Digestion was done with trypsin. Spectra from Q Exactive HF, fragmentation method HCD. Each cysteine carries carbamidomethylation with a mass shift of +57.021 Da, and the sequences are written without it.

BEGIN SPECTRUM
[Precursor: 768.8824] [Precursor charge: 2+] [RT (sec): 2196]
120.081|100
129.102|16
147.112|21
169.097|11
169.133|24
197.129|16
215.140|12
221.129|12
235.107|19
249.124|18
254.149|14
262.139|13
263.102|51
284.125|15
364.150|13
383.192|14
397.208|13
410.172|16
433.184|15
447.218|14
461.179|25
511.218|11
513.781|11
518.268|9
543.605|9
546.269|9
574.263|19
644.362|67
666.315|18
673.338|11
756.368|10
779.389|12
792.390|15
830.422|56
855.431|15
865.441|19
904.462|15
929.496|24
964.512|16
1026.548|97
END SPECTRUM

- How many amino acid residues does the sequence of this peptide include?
  Number of residues: 14.

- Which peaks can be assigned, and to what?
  [(147.11, "y1"), (644.36, "y6"), (830.42, "y8"), (929.50, "y9"), (1026.55, "y10"), (513.78, "y10^2"), (263.10, "b2"), (410.17, "b3"), (511.22, "b4"), (129.10, "y1-H2O"), (756.37, "y7-NH3"), (235.11, "a2"), (169.10, "int(PA)"), (169.13, "int(PV-CO)"), (197.13, "int(PV)"), (215.14, "int(LT)"), (221.13, "int(FT-CO)"), (249.12, "int(FT)"), (254.15, "int(PVG)"), (284.13, "int(GEP)"), (364.15, "int(DFT)"), (383.19, "int(PVGE)"), (397.21, "int(PADL)"), (120.08, "imm. F")]

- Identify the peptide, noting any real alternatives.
  FDFTPVGEPADLTK 99%

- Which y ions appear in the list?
  y1, y6, y8, y9 and y10.

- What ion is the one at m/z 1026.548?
  Ion y10 is the peak at m/z 1026.548: the last 10 residues (PVGEPADLTK), charge 1+.

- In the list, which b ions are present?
  b2, b3 and b4.